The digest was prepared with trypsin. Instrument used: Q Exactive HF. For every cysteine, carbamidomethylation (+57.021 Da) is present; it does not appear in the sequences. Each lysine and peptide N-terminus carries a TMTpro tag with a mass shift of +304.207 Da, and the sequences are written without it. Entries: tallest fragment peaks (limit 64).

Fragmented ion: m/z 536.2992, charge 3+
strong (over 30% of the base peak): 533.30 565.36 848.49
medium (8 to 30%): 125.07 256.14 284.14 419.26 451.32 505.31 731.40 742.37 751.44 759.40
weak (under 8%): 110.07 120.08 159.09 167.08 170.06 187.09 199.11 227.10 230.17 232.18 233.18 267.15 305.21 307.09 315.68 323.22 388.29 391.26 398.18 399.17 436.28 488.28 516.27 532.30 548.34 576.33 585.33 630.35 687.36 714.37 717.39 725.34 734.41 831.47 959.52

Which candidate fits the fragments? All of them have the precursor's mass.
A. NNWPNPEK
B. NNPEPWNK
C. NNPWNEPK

B. Series b and y, matched ions: 3 for A, 8 for B and 4 for C.

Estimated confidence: secure, 99%
Annotation:
159.09 Imm-W
199.11 int(PE-28)
227.10 int(PE)
256.14 int(PW-28)
284.14 int(PW)
305.21 whole tag
391.26 a1
398.18 int(PWN)
419.26 b1
451.32 y1
505.31 a2
516.27 b2-17
533.30 b2
548.34 y2-17
565.36 y2
630.35 b3
731.40 a4
734.41 y3-17
742.37 b4-17
751.44 y3
759.40 b4
831.47 y4-17
848.49 y4
959.52 y5-18